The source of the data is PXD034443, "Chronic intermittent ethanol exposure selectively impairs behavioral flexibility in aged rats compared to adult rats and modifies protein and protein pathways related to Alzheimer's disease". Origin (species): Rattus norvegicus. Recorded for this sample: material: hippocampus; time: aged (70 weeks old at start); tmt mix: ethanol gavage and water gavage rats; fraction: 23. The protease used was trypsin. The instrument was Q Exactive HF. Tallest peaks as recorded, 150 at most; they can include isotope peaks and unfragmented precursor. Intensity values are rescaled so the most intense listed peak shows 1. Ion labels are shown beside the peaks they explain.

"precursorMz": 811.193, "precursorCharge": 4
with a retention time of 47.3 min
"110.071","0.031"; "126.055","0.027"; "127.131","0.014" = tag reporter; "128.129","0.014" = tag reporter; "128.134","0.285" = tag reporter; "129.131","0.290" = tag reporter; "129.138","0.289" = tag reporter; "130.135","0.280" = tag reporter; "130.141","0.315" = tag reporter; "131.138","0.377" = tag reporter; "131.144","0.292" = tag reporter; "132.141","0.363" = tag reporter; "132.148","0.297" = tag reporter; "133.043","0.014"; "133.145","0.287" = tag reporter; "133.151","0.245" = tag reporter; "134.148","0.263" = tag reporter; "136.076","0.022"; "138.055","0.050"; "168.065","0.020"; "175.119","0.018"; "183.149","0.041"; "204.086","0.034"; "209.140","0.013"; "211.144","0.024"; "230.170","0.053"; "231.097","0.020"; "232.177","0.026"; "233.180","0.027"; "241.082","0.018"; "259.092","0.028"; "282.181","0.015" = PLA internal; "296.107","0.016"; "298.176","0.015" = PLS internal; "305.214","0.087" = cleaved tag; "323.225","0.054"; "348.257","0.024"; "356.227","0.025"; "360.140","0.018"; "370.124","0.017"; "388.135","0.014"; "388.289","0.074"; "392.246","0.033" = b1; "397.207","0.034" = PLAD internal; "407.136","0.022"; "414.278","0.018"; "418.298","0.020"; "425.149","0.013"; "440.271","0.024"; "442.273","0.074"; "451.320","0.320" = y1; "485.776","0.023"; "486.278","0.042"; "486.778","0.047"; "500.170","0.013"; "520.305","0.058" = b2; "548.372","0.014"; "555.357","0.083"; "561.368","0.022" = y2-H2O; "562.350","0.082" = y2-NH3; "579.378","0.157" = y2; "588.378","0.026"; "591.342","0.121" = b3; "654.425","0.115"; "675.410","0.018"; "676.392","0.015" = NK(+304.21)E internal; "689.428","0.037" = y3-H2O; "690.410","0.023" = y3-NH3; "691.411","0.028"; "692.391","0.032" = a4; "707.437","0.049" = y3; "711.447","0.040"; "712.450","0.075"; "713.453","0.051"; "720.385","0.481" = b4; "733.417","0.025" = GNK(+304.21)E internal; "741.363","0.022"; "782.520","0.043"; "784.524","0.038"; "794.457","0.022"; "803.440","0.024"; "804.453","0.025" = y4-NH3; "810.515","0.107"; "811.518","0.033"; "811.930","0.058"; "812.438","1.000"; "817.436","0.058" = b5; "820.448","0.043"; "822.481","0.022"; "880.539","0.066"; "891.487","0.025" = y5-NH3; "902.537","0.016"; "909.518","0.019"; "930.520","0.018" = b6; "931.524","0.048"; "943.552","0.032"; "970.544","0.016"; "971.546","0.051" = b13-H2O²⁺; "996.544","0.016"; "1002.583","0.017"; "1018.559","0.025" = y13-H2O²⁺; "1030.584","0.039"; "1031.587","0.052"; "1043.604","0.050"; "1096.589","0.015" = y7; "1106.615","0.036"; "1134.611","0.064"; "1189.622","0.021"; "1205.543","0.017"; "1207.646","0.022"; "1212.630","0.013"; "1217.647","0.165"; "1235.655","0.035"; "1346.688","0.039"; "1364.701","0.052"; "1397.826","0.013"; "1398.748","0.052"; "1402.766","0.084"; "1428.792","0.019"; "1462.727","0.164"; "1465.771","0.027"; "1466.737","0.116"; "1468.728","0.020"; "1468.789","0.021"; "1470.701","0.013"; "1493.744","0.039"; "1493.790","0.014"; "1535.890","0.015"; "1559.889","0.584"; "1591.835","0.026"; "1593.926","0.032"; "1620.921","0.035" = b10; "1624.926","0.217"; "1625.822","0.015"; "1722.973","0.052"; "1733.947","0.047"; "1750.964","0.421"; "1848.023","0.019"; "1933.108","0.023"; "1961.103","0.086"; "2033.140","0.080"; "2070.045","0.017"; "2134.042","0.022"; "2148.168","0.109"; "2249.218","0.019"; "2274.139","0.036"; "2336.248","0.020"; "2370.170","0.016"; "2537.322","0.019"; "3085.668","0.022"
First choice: (+304.21)-SQAEPLSGNK(+304.21)EPLADTSSNQQK(+304.21)
Conf.: 90%
Lower-ranked matches: -
Explained intensity: 47%
Bond coverage: 11 of 21
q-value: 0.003
Source protein: YLP motif-containing protein 1 (Ylpm1, A0A0G2JYQ3)
Position in protein: 839-860
Protein's organism: Rattus norvegicus
Neutral mass: 3240.743 Da
Residues the ladder does not order: S7-K10, E11-D15, T16-N19